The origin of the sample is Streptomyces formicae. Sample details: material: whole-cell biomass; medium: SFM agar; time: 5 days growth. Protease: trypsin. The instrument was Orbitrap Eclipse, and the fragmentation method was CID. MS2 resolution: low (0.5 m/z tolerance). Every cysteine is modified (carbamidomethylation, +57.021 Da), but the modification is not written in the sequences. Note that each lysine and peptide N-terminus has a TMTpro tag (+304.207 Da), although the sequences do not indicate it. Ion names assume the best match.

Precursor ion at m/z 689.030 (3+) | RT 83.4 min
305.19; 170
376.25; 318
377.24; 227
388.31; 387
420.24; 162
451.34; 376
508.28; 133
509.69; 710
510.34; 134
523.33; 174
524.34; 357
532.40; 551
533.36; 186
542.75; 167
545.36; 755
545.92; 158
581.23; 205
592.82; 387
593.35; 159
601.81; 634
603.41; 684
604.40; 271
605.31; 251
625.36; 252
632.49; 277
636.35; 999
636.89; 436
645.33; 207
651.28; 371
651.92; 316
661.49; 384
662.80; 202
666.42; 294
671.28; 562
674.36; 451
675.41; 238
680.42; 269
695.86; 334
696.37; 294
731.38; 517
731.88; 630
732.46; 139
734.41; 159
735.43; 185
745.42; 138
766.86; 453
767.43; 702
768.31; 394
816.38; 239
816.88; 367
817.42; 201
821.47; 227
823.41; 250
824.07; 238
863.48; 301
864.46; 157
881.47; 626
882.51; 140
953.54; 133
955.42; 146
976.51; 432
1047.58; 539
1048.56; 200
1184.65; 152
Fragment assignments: 735.43 = y6, 863.48 = y7, 976.51 = y8, 1047.58 = y9, 524.34 = y9²⁺, 1184.65 = y10, 592.82 = y10²⁺, 731.38 = y12²⁺, 823.41 = y14²⁺, 420.24 = b1, 881.47 = b5, 509.69 = b6²⁺, 545.36 = b7²⁺, 601.81 = b8²⁺, 882.51 = b5 iso1, 1048.56 = y9 iso1
Match: DGQYLHALQENFGIR (0.99)
Elemental formula: C86[13C]7H142N24[15N]2O27
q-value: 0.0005
Precursor neutral mass: 2064.068 Da